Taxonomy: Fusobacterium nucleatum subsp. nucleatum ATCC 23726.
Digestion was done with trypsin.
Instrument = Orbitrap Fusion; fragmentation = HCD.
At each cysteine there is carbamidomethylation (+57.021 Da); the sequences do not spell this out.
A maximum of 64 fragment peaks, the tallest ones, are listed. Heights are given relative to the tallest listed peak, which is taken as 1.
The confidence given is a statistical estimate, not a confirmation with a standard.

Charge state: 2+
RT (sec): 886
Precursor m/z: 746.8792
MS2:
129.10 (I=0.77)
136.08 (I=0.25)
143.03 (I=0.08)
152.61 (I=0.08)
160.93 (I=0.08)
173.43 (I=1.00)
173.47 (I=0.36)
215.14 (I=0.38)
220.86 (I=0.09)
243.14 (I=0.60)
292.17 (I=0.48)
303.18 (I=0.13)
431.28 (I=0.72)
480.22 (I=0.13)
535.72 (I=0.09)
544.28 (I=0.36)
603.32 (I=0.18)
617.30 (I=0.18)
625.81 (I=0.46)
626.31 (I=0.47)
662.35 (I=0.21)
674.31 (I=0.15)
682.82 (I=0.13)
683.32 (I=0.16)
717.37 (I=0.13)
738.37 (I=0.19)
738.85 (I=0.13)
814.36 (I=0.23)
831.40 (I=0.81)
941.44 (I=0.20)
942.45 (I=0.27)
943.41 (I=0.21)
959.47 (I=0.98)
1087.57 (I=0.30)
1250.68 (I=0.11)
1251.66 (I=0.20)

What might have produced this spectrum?
LEYKQNNGDAGRK
Match confidence: 99%

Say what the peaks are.
129.10 (y1-H2O), 136.08 (immonium Y), 215.14 (a2), 243.14 (b2), 292.17 (internal YK), 431.28 (y4), 544.28 (y10^2), 603.32 (y6), 617.30 (y11-NH3^2), 625.81 (y11^2), 626.31 (y11^2 M+1), 662.35 (b5), 717.37 (y7), 738.37 (parent-NH3^2), 831.40 (y8), 941.44 (y9-H2O), 942.45 (y9-NH3), 959.47 (y9), 1087.57 (y10)

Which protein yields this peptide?
Major outer membrane protein (HMPREF0397_1003, D5RCR8), residues 153 to 165.

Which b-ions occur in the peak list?
b2 and b5.

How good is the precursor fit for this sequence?
Expected m/z 746.8788; deviation +0.6 ppm.

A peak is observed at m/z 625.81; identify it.
m/z 625.81 is labelled y11^2, which refers to the last 11 residues (YKQNNGDAGRK), charge 2+.